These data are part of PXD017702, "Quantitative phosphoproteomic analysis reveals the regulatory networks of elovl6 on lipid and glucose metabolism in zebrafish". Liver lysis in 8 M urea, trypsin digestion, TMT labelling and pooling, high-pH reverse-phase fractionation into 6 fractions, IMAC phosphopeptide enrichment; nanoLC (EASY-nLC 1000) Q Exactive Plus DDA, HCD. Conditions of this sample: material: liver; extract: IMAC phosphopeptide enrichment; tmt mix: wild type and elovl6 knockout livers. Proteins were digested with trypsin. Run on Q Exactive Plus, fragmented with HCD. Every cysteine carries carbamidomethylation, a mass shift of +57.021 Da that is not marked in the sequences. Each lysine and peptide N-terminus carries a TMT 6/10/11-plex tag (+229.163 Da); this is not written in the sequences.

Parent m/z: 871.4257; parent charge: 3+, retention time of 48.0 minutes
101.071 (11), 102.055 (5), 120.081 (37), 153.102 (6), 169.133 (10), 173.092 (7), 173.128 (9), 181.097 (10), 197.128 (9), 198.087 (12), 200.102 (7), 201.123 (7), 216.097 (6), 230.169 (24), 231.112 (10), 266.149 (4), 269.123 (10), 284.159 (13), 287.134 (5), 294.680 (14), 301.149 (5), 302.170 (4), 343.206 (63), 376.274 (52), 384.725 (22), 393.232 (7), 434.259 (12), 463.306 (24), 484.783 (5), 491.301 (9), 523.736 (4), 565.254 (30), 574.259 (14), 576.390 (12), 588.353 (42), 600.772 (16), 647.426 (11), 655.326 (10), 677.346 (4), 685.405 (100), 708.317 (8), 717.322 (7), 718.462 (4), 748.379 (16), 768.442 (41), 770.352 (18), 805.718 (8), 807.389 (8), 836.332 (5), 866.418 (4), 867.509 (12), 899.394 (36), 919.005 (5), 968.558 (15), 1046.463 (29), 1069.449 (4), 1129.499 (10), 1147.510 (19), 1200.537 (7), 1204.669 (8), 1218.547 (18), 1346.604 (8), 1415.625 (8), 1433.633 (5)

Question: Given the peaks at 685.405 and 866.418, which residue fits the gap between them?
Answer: Spacing 181.013 -> threonine (T) with phosphorylation, residue mass 181.014.

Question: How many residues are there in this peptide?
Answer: It has 18 residues.

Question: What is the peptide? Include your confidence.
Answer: YFDDEFTAQSITVT(ph)PPDK
Chance of being right: 99%

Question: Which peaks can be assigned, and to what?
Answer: 101.071 (immonium Q) | 102.055 (immonium E) | 120.081 (immonium F) | 173.092 (int. TA) | 173.128 (int. SI-CO) | 198.087 (int. QS-H2O) | 200.102 (int. AQ) | 201.123 (int. SI) | 216.097 (int. QS) | 230.169 (cleaved tag) | 269.123 (int. AQS-H2O) | 284.159 (int. SIT-H2O) | 287.134 (int. AQS) | 294.680 (y3++) | 301.149 (int. TAQ) | 302.170 (int. SIT) | 343.206 (y4++) | 376.274 (y1) | 384.725 (y5-H3PO4++) | 393.232 (b1) | 434.259 (y6-H3PO4++) | 484.783 (y7-H3PO4++) | 491.301 (y2) | 588.353 (y3) | 655.326 (b3) | 685.405 (y4) | 768.442 (y5-H3PO4) | 770.352 (b4) | 866.418 (y5) | 867.509 (y6-H3PO4) | 899.394 (b5) | 968.558 (y7-H3PO4) | 1046.463 (b6) | 1129.499 (b7-H2O) | 1147.510 (b7) | 1200.537 (b8-H2O) | 1218.547 (b8) | 1346.604 (b9) | 1415.625 (b10-H2O) | 1433.633 (b10)

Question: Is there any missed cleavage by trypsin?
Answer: No site was missed.